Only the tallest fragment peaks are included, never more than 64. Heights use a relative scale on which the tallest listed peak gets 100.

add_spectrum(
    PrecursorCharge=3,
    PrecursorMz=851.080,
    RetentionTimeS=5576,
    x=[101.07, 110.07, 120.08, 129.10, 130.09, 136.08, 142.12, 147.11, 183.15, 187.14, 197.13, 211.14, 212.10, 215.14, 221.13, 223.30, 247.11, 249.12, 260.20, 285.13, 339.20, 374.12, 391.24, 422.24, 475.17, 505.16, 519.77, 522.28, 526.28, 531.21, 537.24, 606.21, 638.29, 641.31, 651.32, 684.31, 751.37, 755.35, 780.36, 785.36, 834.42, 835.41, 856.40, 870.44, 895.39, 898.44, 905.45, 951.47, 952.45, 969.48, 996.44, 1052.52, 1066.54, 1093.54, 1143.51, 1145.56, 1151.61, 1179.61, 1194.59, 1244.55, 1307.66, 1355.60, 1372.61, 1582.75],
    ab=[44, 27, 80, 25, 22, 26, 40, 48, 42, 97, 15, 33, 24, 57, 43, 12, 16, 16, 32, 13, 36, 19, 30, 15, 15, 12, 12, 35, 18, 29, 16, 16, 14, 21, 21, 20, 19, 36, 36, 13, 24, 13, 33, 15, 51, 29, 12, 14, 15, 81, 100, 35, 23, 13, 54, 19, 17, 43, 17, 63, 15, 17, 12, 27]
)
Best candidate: ITNN[Deamidated]GIHFAPLQTFTDEEMMIK
Probability correct: 0.80
Other candidates: ITN[Deamidated]NGIHFAPLQTFTDEEMMIK (0.15)
Observed mass: 2550.218 Da
Fragment matches (first sequence):
m/z 101.07: imm Q
m/z 110.07: imm H
m/z 120.08: imm F
m/z 129.10: y1-18
m/z 130.09: y1-17
m/z 147.11: y1
m/z 183.15: int. PL-28
m/z 187.14: a2
m/z 197.13: b2-18
m/z 211.14: int. PL
m/z 215.14: b2
m/z 221.13: int. TF-28
m/z 249.12: int. TF
m/z 260.20: y2
m/z 285.13: int. HF
m/z 339.20: int. PLQ
m/z 374.12: int. DEE
m/z 391.24: y3
m/z 475.17: int. TDEE
m/z 505.16: int. DEEM
m/z 522.28: y4
m/z 651.32: y5
m/z 751.37: b7
m/z 780.36: y6
m/z 870.44: a8
m/z 895.39: y7
m/z 898.44: b8
m/z 951.47: b9-18
m/z 952.45: b9-17
m/z 969.48: b9
m/z 996.44: y8
m/z 1066.54: b10
m/z 1143.51: y9
m/z 1179.61: b11
m/z 1244.55: y10
m/z 1307.66: b12
m/z 1355.60: y11-17
m/z 1372.61: y11
m/z 1582.75: y13

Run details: The analysed material came from Homo sapiens. Recorded for this sample: material: liver tissue; method: LC-MS/MS, Q Exactive HF. Fragmentation: HCD.